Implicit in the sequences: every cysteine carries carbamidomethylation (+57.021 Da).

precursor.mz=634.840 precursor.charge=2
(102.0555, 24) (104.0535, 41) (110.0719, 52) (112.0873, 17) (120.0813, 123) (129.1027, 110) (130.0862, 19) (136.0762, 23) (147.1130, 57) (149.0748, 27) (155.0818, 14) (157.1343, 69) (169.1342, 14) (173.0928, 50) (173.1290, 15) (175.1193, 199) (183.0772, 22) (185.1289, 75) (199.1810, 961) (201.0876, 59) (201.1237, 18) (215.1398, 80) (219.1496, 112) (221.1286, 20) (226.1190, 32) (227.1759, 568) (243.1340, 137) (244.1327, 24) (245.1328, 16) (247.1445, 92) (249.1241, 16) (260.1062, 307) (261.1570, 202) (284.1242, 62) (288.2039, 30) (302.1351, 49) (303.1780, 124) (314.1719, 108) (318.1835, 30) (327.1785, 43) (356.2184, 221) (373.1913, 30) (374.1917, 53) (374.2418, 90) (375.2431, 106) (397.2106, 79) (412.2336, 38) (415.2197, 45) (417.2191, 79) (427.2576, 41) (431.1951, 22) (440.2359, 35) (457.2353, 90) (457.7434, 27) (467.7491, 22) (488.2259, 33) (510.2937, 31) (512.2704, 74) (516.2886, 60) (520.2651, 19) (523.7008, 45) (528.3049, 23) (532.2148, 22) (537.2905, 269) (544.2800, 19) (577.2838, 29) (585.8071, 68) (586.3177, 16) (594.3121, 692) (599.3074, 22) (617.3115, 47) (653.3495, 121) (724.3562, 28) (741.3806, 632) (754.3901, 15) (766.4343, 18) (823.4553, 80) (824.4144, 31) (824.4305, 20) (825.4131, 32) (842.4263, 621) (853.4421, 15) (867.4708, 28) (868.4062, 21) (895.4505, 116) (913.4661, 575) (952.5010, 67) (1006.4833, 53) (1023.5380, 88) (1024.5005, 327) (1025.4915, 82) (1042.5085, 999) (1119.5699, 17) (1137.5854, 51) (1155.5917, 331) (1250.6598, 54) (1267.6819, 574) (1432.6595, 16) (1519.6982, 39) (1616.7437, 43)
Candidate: ILEATFGPHQR (0.99)
Mods: none | Elemental formula: C57H89N17O16 | Intensity explained: 69% | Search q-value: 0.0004 | Source protein: Uncharacterized protein (SMACR_08935, A0A8S8ZPW9) | Protein positions: 413-423 | Protein's organism: Sordaria macrospora | Residues the ladder does not order: none
Explained peaks: immonium E (102.0555), immonium H (110.0719), immonium R-NH3 (112.0873), immonium F (120.0813), internal GP (155.0818), internal AT (173.0928), y1 (175.1193), internal EA-H2O (183.0772), a2 (199.1810), internal EA (201.0876), internal LE-CO (215.1398), internal TF-CO (221.1286), b2 (227.1759), internal LE (243.1340), internal TF (249.1241), internal EAT-H2O (284.1242), internal EAT (302.1351), y2 (303.1780), internal LEA (314.1719), b3 (356.2184), internal LEAT (415.2197), b4 (427.2576), y3 (440.2359), y8(2+) (457.2353), b5-H2O (510.2937), y4-NH3 (520.2651), b5 (528.3049), y4 (537.2905), y5-NH3 (577.2838), y5 (594.3121), y6-NH3 (724.3562), y6 (741.3806), y7-H2O (824.4144), y7-H2O isotope (825.4131), y7 (842.4263), y8-H2O (895.4505), y8 (913.4661), y9-H2O (1024.5005), y9-NH3 (1025.4915), y9 (1042.5085), y10-H2O (1137.5854), y10 (1155.5917)

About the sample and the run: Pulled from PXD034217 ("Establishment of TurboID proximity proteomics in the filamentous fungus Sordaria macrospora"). The biological material was derived from Sordaria macrospora. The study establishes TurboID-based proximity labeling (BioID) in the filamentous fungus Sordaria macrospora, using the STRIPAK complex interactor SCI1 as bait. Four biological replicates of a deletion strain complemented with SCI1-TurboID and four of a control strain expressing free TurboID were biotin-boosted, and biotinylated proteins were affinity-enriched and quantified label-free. Conditions of this sample: material: mycelium; medium: Sordaria Westergaard's medium with 50 nM biotin and 40 mg/L arginine; time: 4 days growth; treatment: biotin boost 10 µM, 30 min; extract: biotin affinity purification (Strep-Tactin). Enzymatic digestion was performed using trypsin. Instrument = Q Exactive HF. Processing: isotope clusters collapsed and converted to charge 1; other peaks left as measured.